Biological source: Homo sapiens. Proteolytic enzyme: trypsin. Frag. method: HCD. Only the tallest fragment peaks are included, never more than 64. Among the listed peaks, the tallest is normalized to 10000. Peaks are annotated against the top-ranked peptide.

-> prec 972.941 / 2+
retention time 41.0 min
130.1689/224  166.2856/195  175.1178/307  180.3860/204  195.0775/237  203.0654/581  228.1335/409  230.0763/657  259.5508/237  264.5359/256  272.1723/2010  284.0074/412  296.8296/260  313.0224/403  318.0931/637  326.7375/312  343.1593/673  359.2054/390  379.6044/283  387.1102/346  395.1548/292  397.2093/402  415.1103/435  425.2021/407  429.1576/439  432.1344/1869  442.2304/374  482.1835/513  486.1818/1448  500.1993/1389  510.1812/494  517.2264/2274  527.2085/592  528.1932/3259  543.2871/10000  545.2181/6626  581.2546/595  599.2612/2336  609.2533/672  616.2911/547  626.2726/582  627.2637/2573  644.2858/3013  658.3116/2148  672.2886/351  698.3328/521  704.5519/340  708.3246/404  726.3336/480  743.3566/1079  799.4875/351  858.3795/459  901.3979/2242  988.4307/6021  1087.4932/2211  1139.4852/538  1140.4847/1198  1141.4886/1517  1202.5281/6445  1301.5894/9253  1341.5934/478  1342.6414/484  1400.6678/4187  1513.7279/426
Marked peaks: [(175.1178, "y1"), (272.1723, "y2"), (359.2054, "y3"), (543.2871, "y5"), (658.3116, "y6"), (901.3979, "y8"), (988.4307, "y9"), (1087.4932, "y10"), (1202.5281, "y11"), (1301.5894, "y12"), (1400.6678, "y13"), (1513.7279, "y14"), (203.0654, "b2"), (318.0931, "b3"), (432.1344, "b4"), (545.2181, "b5"), (644.2858, "b6"), (743.3566, "b7"), (858.3795, "b8"), (415.1103, "b4-NH3"), (527.2085, "b5-H2O"), (528.1932, "b5-NH3"), (626.2726, "b6-H2O"), (627.2637, "b6-NH3"), (726.3336, "b7-NH3"), (1141.4886, "b11-NH3"), (517.2264, "a5"), (616.2911, "a6"), (228.1335, "NL internal"), (230.0763, "DN internal"), (343.1593, "DNL internal"), (429.1576, "EDPS internal"), (442.2304, "DNLV internal")]
Peptide call: SDDNLVVDVSNEDPSSPR (prob. 99%)
Modifications: none; Explained intensity: 82%; Residues whose order the peaks leave open: S1-D2, N11-E12, P14-S15